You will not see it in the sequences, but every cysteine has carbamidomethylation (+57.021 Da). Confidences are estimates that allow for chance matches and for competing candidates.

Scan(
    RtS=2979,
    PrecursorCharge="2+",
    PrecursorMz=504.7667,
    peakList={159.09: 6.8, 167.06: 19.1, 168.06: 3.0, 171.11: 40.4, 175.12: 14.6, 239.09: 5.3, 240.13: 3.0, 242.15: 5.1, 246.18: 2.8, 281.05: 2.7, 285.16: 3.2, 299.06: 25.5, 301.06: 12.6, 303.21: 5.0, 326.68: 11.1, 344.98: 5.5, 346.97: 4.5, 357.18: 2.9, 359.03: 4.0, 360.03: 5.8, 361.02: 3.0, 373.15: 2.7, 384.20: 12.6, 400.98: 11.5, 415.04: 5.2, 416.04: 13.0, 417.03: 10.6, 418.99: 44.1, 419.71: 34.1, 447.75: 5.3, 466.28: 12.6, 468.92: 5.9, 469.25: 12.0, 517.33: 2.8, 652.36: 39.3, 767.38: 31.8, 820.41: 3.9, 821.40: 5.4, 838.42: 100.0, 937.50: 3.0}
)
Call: AVADWYKR - 99%
Backbone bonds with an ion: 7 of 7 | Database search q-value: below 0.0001 | From protein: LL-diaminopimelate aminotransferase (dapL, O66630) | Protein positions: 77-84 | Taxon: Aquifex aeolicus
Marked peaks: y1 at 175.12; y2 at 303.21; y3 at 466.28; y4 at 652.36; y4^2+ at 326.68; y5 at 767.38; y5^2+ at 384.20; y6 at 838.42; y6^2+ at 419.71; y7 at 937.50; y7^2+ at 469.25; b2 at 171.11; b3 at 242.15; b4 at 357.18; y6-H2O at 820.41; y6-NH3 at 821.40; int(ADW) at 373.15; immonium W at 159.09

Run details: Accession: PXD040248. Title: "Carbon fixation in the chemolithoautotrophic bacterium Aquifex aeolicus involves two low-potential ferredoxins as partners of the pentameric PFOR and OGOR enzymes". The biological source of the sample is Aquifex aeolicus. Conditions of this sample: strain: VF5; material: cells; medium: SME mineral medium with H2/CO2 and thiosulfate; time: late exponential phase; extract: soluble fraction. The proteins were cleaved with trypsin. The measurements used Q Exactive as the mass spectrometer and HCD for fragmentation.